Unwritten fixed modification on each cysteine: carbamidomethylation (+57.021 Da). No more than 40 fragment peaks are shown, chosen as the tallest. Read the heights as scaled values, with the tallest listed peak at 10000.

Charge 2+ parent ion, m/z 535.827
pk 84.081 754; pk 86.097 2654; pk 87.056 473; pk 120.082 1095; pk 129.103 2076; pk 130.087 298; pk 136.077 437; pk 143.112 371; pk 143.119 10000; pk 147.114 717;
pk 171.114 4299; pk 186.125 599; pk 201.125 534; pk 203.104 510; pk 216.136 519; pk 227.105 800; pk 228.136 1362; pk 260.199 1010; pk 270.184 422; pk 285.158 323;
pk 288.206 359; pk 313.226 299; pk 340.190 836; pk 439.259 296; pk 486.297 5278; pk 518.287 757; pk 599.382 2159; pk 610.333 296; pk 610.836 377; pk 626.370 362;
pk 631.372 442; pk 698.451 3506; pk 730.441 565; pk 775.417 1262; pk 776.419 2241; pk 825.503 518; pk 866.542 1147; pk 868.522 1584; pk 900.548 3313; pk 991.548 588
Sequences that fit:
1. (ac)-KGILKLDNK, highly likely, 90%
Formula: C48H87N13O14
Bond coverage: 3 of 8
Residues the ladder does not order: I3-N8
Peak annotations: 147.114 y(1) | 171.114 b(1) | 228.136 b(2) | 129.103 y(1)-H2O | 130.087 y(1)-NH3 | 143.119 a(1) | 313.226 a(3) | 84.081 imm. K-NH3 | 86.097 imm. L/I | 87.056 imm. N

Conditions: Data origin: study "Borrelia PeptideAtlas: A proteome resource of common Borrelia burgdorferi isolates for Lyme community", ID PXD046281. Biological source: Borreliella burgdorferi. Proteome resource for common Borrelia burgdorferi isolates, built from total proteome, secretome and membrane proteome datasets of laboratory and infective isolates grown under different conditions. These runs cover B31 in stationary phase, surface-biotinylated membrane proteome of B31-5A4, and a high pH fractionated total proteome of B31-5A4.